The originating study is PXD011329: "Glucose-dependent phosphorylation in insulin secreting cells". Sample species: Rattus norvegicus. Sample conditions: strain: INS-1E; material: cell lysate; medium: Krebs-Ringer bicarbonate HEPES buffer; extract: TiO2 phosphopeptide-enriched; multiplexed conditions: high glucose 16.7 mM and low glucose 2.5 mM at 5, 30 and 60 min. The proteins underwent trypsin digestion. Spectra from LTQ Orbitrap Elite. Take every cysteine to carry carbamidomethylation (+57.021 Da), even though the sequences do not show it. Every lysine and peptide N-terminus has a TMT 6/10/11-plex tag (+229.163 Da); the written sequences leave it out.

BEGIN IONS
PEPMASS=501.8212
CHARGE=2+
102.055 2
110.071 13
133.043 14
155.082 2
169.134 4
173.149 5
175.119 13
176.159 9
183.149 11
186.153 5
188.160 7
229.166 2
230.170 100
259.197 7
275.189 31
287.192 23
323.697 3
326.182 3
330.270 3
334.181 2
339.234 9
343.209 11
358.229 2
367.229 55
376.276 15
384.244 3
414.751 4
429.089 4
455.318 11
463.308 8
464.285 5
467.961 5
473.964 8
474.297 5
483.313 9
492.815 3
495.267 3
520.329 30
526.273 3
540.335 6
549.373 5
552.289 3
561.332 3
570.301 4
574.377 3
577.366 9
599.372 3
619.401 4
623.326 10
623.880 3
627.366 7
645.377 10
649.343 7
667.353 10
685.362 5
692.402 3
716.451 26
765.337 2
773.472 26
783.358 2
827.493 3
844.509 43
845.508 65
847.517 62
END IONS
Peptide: GILAIMR - very low, 35%
Precursor neutral mass: 1001.628 Da
Annotated peaks: [(175.119, "y1"), (230.170, "intact tag"), (259.197, "a1"), (287.192, "b1"), (492.815, "p-H2O(2+)"), (716.451, "y6")]